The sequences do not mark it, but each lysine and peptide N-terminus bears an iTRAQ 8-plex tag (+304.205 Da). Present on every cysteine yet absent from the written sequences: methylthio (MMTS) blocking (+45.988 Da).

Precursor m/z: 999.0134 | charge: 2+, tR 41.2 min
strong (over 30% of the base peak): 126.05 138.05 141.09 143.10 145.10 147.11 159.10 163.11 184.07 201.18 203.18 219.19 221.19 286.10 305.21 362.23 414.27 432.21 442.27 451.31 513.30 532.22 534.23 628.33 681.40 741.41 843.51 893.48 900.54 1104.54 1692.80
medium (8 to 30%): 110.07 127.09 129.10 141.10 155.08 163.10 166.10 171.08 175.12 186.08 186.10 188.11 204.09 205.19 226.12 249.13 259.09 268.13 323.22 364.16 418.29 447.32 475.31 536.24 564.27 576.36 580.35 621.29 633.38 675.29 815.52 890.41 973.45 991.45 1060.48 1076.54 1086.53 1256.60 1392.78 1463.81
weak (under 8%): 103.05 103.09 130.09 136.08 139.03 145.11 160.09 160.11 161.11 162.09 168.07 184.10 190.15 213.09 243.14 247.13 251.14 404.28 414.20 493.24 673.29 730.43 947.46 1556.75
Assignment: HADICTLPDTEK (confidence 99%)
Modified residues: only the fixed ones
Calculated monoisotopic mass: 1996.0219 Da
Mass error: -4.8 ppm
Protein match: Albumin (ALB, P02769)
Protein's organism: Bos taurus
Termini: one end was not made by the enzyme
Labelled peaks:
imm(H) 110.07
whole tag 305.21
a1 414.27
b1 442.27
y1 451.31
b2 513.30
y2 580.35
b3 628.33
y3 681.40
b4 741.41
b5 890.41
y5 893.48
b6-H2O 973.45
b6 991.45
a7 1076.54
b7-H2O 1086.53
b7 1104.54
y8 1256.60

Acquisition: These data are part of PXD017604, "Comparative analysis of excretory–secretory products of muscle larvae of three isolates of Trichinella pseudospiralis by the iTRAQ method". Sample species: Trichinella pseudospiralis. Excretory-secretory products of muscle larvae from three geographic isolates of Trichinella pseudospiralis (Russia, USA, Australia) were compared by iTRAQ-based quantitative proteomics. Each isolate was labelled with two iTRAQ channels, and all six were pooled, so every run holds all isolates. Experimental condition: material: excretory-secretory products of muscle larvae; time: muscle larva stage; isolates mixed: USA, Australia, Russia (2 channels each). Proteolytic enzyme: trypsin. Note that the instrument was Q Exactive.